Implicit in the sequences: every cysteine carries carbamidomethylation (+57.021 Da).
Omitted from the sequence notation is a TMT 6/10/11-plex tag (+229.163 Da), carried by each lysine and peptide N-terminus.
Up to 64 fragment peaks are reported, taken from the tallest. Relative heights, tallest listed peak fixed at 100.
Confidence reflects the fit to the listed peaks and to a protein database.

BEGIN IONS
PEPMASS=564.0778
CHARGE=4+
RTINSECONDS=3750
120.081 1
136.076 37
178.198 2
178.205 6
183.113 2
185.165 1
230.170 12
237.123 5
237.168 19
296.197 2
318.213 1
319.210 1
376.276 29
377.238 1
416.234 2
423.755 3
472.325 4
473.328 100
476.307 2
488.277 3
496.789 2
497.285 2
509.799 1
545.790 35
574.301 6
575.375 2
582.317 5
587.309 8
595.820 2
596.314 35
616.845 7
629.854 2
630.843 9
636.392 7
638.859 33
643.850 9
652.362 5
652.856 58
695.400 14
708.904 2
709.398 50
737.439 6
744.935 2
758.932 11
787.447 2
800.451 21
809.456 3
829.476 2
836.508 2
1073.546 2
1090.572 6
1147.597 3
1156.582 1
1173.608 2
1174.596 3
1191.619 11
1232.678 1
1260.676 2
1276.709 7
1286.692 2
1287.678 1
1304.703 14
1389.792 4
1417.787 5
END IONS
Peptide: FVVRDEDTIIVTYPK
Confidence in the match: near certain, 99%
Modifications: only the fixed ones
Formula: C99[13C]8H171N21[15N]2O29
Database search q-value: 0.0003
Protein's organism: Mus musculus
Stretches of unproven order: R4-D5
Peak assignments:
120.081 → imm F
136.076 → imm Y
230.170 → intact tag
237.168 → y2++
376.276 → y1
377.238 → b1
423.755 → b5++
473.328 → y2
476.307 → b2
488.277 → b6++
545.790 → b7++
575.375 → b3
587.309 → b8-H2O++
596.314 → b8++
636.392 → y3
643.850 → b9-H2O++
652.856 → b9++
695.400 → y10-H2O++
709.398 → b10++
737.439 → y4
758.932 → b11++
800.451 → b12-H2O++
809.456 → b12++
829.476 → b5-NH3
836.508 → y5
1073.546 → b7-NH3
1090.572 → b7
1173.608 → b8-H2O
1174.596 → b8-NH3
1191.619 → b8
1276.709 → a9
1286.692 → b9-H2O
1287.678 → b9-NH3
1304.703 → b9
1389.792 → y10-H2O
1417.787 → b10

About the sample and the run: The sample was prepared from Mus musculus. Conditions of this sample: run type: fraction series; material: liver; genotype: Hlcs floxed; time: 24 h fasted; tmt mix: eGFP-injected control and iCre-injected Hlcs liver knockout; fraction: 9. The digesting enzyme was trypsin. The measurements used Orbitrap Fusion Lumos as the mass spectrometer and HCD for fragmentation.